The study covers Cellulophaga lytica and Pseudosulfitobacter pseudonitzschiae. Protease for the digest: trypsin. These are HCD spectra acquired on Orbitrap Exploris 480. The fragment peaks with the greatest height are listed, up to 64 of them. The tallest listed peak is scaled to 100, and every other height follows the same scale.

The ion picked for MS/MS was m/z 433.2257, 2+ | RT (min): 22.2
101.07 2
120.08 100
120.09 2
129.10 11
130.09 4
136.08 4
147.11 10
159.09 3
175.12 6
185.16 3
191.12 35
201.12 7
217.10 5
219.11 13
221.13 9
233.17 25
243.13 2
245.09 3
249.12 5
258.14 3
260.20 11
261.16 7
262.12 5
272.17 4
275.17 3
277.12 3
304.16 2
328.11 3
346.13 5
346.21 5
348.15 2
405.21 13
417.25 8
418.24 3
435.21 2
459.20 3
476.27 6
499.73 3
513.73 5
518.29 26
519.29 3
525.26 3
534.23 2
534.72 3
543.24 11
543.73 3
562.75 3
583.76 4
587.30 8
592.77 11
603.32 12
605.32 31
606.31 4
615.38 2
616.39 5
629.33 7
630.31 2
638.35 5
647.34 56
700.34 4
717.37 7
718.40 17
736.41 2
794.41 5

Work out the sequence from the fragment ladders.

The 2+ precursor at m/z 433.2257 corresponds to a neutral mass of 864.437 Da.

Beginning at water plus a proton (19.018), read the y ions from the C-terminus:
y1 175.12: +156.10 = R
y2 304.16: +129.04 = E
y3 405.21: +101.05 = T
y4 518.29: +113.08 = L/I
y5 647.34: +129.05 = E
Last y ion to MH+: 218.10 = perhaps A + F (order unknown)

b ladder as read from the N-terminus, with a proton (1.007) as the base:
b2 219.11: +218.10 = perhaps A + F (order unknown)
b3 348.15: +129.04 = E

Reading, N- to C-terminus: [218.10 Da]ELTER (unresolved stretches are given as masses). L = Leu or Ile.

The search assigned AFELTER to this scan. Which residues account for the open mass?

218.10: AF, 218.106 by calculation
The whole peptide comes to 864.434 Da, against 864.437 measured.

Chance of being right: 0.99
Peak identities:
mz,ion
175.12,y1
304.16,y2
405.21,y3
518.29,y4
647.34,y5
219.11,b2
348.15,b3
629.33,y5-18
630.31,y5-17
191.12,a2
243.13,internal EL
249.12,internal FE-28
277.12,internal FE
120.08,imm F